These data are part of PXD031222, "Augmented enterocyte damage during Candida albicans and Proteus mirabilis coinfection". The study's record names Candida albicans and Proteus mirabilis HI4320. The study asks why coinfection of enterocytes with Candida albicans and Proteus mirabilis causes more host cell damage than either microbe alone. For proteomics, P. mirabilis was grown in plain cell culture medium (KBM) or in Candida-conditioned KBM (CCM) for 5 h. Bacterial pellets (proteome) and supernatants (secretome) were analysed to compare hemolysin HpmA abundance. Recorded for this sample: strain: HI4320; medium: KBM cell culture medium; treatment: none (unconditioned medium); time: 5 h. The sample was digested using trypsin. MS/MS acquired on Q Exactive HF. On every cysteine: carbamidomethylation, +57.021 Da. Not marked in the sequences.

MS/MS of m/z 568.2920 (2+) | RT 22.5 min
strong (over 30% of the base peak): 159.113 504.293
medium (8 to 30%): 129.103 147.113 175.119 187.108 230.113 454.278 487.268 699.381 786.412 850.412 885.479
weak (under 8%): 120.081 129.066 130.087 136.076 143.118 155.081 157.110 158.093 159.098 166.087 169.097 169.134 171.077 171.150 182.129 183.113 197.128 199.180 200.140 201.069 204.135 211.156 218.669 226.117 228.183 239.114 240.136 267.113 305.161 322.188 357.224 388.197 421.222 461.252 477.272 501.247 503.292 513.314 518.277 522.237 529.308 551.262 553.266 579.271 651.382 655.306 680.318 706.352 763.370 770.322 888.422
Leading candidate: SVVSGSTPVM(ox)R - 99%
Mods: oxidation on M10
Monoisotopic mass: 1134.5703 Da
Mass error: -0.8 ppm
Backbone bonds with an ion: 7 of 10
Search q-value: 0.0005
Species: Proteus mirabilis
Matched peaks: y1 = 175.119, y3 = 421.222, y4 = 518.277, y6 = 706.352, y7 = 763.370, y8 = 850.412, b2 = 187.108, y1-H2O = 157.110, y1-NH3 = 158.093, y3-CH4SO = 357.224, y4-CH4SO = 454.278, y4-NH3 = 501.247, y7-CH4SO = 699.381, y8-CH4SO = 786.412, y9-CH4SO = 885.479, b2-H2O = 169.097, a2 = 159.113